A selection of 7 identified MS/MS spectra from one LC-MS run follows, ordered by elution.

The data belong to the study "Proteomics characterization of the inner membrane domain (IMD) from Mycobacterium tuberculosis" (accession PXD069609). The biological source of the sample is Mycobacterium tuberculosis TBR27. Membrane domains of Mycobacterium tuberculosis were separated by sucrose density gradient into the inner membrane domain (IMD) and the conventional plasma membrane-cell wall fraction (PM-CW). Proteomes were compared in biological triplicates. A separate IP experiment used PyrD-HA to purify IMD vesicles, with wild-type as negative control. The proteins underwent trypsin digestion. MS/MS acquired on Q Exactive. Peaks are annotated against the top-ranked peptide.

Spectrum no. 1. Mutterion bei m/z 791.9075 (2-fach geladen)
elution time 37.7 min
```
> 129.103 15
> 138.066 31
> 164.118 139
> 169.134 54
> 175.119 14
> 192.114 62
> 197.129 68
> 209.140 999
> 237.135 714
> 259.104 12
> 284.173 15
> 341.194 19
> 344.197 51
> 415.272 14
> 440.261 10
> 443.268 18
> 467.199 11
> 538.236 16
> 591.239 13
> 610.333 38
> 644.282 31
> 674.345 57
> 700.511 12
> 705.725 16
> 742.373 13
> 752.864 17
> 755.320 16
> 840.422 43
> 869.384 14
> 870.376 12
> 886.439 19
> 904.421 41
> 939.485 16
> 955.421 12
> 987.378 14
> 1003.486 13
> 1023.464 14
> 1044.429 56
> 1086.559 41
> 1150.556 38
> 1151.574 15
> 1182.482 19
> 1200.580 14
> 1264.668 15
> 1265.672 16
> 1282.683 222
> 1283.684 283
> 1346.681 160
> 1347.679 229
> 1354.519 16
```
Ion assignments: 284.173 [y2 +HK]; 341.194 [y3 +G]; 440.261 [y4 +V]; 904.421 [y8]; 1003.486 [y9 +V]; 1150.556 [y10 +F]; 1346.681 [y12 +PV]; 237.135 [b2 +HV]; 129.103 [y1-H2O]; 610.333 [y6-CH4SO]; 840.422 [y8-CH4SO]; 939.485 [y9-CH4SO]; 1086.559 [y10-CH4SO]; 1282.683 [y12-CH4SO]; 209.140 [a2]; 169.134 [internal VP-CO]; 197.129 [internal VP]; 344.197 [internal PVF]; 443.268 [internal VPVF]; 1151.574 [y10 13C]; 1283.684 [y12-CH4SO 13C]; 1347.679 [y12 13C]
Suggested sequence: HVPVFVTESM(ox)VGHK 0.99
Mods: oxidation on M10 | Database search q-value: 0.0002

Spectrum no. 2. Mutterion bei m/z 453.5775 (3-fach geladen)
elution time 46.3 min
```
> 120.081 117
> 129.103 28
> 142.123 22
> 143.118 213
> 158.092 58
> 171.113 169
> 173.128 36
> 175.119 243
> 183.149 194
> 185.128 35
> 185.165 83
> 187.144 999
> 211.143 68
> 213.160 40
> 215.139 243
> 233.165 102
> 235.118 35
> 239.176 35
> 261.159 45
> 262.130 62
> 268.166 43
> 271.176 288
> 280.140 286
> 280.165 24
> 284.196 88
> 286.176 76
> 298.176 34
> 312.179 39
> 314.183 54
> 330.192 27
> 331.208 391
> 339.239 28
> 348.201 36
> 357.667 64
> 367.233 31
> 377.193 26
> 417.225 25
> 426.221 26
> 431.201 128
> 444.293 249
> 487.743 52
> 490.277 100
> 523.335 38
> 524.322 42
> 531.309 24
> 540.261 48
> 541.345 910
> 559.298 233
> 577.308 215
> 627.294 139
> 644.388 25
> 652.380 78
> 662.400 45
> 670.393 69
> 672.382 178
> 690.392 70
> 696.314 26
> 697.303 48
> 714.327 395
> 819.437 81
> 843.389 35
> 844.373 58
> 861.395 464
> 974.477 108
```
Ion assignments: 175.119 [y1 +R]; 312.179 [y2 +H]; 426.221 [y3 +N]; 540.261 [y4 +N]; 627.294 [y5 +S]; 714.327 [y6 +S]; 357.667 [y6^2]; 861.395 [y7 +F]; 431.201 [y7^2]; 974.477 [y8 +I]; 487.743 [y8^2]; 215.139 [b2 +TL]; 286.176 [b3 +A]; 158.092 [y1-NH3]; 696.314 [y6-H2O]; 697.303 [y6-NH3]; 843.389 [y7-H2O]; 844.373 [y7-NH3]; 268.166 [b3-H2O]; 367.233 [b4-H2O]; 187.144 [a2]; 143.118 [internal AV-CO]; 171.113 [internal AV]; 185.128 [internal LA]; 185.165 [internal VI-CO]; 213.160 [internal VI]; 233.165 [internal IF-CO]; 261.159 [internal IF]; 284.196 [internal LAV]; 120.081 [imm F]
Suggested sequence: TLAVIFSSNNHR 0.99
Mods: none | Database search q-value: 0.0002

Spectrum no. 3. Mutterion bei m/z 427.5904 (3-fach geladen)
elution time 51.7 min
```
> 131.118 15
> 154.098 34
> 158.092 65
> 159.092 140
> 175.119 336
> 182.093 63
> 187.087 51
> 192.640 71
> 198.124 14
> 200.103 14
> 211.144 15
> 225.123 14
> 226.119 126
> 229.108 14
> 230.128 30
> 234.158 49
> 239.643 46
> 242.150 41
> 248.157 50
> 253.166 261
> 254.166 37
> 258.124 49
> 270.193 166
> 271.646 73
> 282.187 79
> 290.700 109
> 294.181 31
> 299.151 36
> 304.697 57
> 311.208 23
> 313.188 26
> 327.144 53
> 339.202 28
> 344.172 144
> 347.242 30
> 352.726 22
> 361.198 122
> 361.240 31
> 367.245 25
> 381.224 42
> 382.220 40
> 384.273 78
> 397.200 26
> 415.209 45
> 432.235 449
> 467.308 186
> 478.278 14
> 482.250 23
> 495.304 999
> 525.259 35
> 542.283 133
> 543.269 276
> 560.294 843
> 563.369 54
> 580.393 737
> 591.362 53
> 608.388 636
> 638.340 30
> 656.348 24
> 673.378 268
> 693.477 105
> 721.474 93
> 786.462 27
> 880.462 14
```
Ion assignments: 175.119 [y1 +R]; 361.198 [y2 +W]; 432.235 [y3 +A]; 560.294 [y4 +Q]; 673.378 [y5 +L]; 786.462 [y6 +I]; 270.193 [b2 +LR]; 367.245 [b3 +P]; 495.304 [b4 +Q]; 248.157 [b4^2]; 608.388 [b5 +I]; 304.697 [b5^2]; 721.474 [b6 +L]; 361.240 [b6^2]; 158.092 [y1-NH3]; 344.172 [y2-NH3]; 415.209 [y3-NH3]; 542.283 [y4-H2O]; 543.269 [y4-NH3]; 656.348 [y5-NH3]; 253.166 [b2-NH3]; 478.278 [b4-NH3]; 239.643 [b4-NH3^2]; 591.362 [b5-NH3]; 352.726 [b6-NH3^2]; 467.308 [a4]; 580.393 [a5]; 693.477 [a6]; 198.124 [internal PQ-CO]; 200.103 [internal QA]; 226.119 [internal PQ]; 230.128 [internal AW-CO]; 242.150 [internal QI]; 254.166 [internal RP]; 258.124 [internal AW]; 313.188 [internal LQA]; 339.202 [internal PQI]; 382.220 [internal RPQ]; 159.092 [imm W]
Suggested sequence: LRPQILQAWR 0.99
Mods: none | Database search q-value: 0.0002

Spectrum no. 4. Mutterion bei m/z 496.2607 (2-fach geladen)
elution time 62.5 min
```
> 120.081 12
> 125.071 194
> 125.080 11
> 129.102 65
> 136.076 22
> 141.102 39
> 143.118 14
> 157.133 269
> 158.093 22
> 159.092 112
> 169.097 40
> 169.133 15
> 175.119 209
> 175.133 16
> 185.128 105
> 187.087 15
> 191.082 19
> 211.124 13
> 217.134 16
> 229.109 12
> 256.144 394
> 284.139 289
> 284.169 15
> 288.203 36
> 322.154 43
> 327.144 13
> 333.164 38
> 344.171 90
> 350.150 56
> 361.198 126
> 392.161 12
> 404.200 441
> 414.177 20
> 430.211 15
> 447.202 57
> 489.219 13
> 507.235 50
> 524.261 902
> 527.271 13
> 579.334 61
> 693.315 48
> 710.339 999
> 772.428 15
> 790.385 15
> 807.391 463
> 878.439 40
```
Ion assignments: 175.119 [y1 +R]; 361.198 [y2 +W]; 524.261 [y3 +Y]; 710.339 [y4 +W]; 807.391 [y5 +P]; 404.200 [y5^2]; 185.128 [b2 +LA]; 158.093 [y1-NH3]; 344.171 [y2-NH3]; 507.235 [y3-NH3]; 693.315 [y4-NH3]; 157.133 [a2]; 141.102 [internal AP-CO]; 169.097 [internal AP]; 256.144 [internal PW-CO]; 284.139 [internal PW]; 322.154 [internal WY-CO]; 350.150 [internal WY]; 447.202 [internal PWY]; 136.076 [imm Y]; 159.092 [imm W]
Suggested sequence: LAPWYWR 0.99
Mods: none | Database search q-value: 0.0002

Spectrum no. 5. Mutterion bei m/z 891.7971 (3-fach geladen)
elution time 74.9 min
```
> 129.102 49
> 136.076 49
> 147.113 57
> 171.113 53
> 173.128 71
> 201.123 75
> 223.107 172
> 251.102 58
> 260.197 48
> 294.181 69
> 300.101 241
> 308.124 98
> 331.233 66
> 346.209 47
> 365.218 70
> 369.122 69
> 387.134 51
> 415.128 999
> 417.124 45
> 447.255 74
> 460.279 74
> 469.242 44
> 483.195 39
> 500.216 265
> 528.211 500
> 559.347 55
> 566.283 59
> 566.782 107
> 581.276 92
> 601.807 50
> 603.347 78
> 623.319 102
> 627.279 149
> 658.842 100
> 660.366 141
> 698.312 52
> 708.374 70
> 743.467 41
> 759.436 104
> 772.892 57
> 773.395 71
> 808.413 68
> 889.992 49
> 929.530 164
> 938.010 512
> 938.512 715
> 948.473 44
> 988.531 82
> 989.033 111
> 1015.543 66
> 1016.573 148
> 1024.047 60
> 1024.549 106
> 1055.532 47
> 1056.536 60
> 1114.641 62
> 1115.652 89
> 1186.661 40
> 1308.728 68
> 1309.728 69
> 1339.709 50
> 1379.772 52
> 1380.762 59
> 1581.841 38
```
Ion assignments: 147.113 [y1 +K]; 260.197 [y2 +L]; 331.233 [y3 +A]; 460.279 [y4 +E]; 559.347 [y5 +V]; 743.467 [y7 +LA]; 1114.641 [y11]; 1308.728 [y13 +GH]; 1379.772 [y14 +A]; 1581.841 [y16 +AM]; 938.010 [y19^2 +PPV]; 988.531 [y20^2 +T]; 1024.047 [y21^2 +A]; 300.101 [b3 +(pyro)-QGM]; 415.128 [b4 +D]; 528.211 [b5 +L]; 627.279 [b6 +V]; 698.312 [b7 +A]; 129.102 [y1-H2O]; 1015.543 [y21-NH3^2]; 387.134 [a4]; 500.216 [a5]; 171.113 [internal VA]; 294.181 [internal PPV]; 365.218 [internal PPVA]; 938.512 [y19^2 13C]; 989.033 [y20^2 13C]; 1024.549 [y21^2 13C]; 1309.728 [y13 13C]; 1380.762 [y14 13C]
Suggested sequence: (pyro)-QGMDLVATPPVAMAGHSQGVLAVEALK 0.99
Mods: cyclisation to pyroglutamate on the N-terminus | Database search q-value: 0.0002
Probably mixed in: TVSGAATATTAAAGAVGGAAVSGIVGGVTGAAK, charge 3, m/z 891.48; its peaks: 201.123 [b2]; 346.209 [y4]; 447.255 [y5]; 603.347 [y7]; 660.366 [y8]; 759.436 [y9]; 929.530 [y11]; 1016.573 [y12]; 1115.652 [y13]; 1186.661 [y14]

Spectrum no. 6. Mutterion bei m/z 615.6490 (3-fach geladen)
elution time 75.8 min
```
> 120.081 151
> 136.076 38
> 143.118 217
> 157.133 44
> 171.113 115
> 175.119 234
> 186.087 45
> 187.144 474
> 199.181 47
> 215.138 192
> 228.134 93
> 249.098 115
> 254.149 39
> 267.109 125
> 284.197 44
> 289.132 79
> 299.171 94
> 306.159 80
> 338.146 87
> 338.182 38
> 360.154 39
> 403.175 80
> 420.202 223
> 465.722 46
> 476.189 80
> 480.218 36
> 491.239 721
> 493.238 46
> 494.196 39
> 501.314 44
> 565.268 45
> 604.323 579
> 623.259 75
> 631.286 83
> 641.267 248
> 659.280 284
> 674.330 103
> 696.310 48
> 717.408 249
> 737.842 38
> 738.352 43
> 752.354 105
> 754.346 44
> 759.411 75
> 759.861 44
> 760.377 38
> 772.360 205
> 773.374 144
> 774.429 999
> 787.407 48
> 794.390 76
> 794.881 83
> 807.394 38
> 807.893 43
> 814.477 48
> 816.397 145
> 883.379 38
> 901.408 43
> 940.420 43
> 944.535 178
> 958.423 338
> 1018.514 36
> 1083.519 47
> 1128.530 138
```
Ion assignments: 175.119 [y1 +R]; 306.159 [y2 +M]; 420.202 [y3 +N]; 491.239 [y4 +A]; 604.323 [y5 +L]; 717.408 [y6 +L]; 774.429 [y7 +G]; 944.535 [y9 +GI]; 267.109 [b2 +EH]; 338.146 [b3 +A]; 659.280 [b6 +SSF]; 772.360 [b7 +I]; 901.408 [b8 +E]; 958.423 [b9 +G]; 1128.530 [b11 +IG]; 289.132 [y2-NH3]; 403.175 [y3-NH3]; 249.098 [b2-H2O]; 494.196 [b5-H2O]; 641.267 [b6-H2O]; 754.346 [b7-H2O]; 940.420 [b9-H2O]; 631.286 [a6]; 143.118 [internal GI-CO]; 171.113 [internal GI]; 186.087 [internal AN]; 228.134 [internal GIG]; 284.197 [internal IGL]; 299.171 [internal LAN]; 120.081 [imm F]; 773.374 [b7 13C]
Suggested sequence: EHASSFIEGIGLLANMR 0.99
Mods: none | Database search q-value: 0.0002

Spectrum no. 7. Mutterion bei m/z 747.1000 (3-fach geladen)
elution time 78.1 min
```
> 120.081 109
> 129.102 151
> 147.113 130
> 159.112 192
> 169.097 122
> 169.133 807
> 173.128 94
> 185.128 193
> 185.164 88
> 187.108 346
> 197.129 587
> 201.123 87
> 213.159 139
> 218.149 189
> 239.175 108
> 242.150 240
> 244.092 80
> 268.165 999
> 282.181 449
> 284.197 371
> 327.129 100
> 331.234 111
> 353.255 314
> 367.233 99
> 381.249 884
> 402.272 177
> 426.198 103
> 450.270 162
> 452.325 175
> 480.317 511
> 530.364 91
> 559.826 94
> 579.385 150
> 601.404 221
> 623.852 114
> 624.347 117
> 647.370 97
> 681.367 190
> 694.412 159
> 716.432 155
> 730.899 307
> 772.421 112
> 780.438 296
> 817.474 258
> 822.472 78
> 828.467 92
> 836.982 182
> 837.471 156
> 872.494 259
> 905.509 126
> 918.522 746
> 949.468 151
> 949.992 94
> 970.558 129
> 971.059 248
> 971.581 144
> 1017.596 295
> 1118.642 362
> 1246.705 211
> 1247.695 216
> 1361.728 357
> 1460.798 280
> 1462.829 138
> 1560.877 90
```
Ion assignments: 147.113 [y1 +K]; 218.149 [y2 +A]; 331.234 [y3 +L]; 402.272 [y4 +A]; 530.364 [y5 +K]; 601.404 [y6 +A]; 716.432 [y7 +D]; 817.474 [y8 +T]; 918.522 [y9 +T]; 1017.596 [y10 +V]; 1118.642 [y11 +T]; 559.826 [y11^2]; 1246.705 [y13 +GA]; 623.852 [y13^2]; 1361.728 [y14 +D]; 681.367 [y14^2]; 1460.798 [y15 +V]; 730.899 [y15^2]; 780.438 [y16^2 +V]; 836.982 [y17^2 +L]; 872.494 [y18^2 +A]; 970.558 [y20^2 +PV]; 647.370 [y20^3]; 187.108 [b2 +VS]; 129.102 [y1-H2O]; 201.123 [y2-NH3]; 828.467 [y17-NH3^2]; 169.097 [b2-H2O]; 282.181 [b3-H2O]; 159.112 [a2]; 169.133 [internal PV-CO]; 185.128 [internal AL]; 185.164 [internal LV-CO]; 197.129 [internal PV]; 213.159 [internal LV]; 244.092 [internal DGA]; 268.165 [internal PVA]; 284.197 [internal VAL]; 381.249 [internal LPVA]; 480.317 [internal PVALV]; 579.385 [internal PVALVV]; 624.347 [y13^2 13C]; 837.471 [y17^2 13C]; 971.059 [y20^2 13C]; 1247.695 [y13 13C]
Suggested sequence: VSLPVALVVDGATVTTDAKALAK 0.99
Mods: none | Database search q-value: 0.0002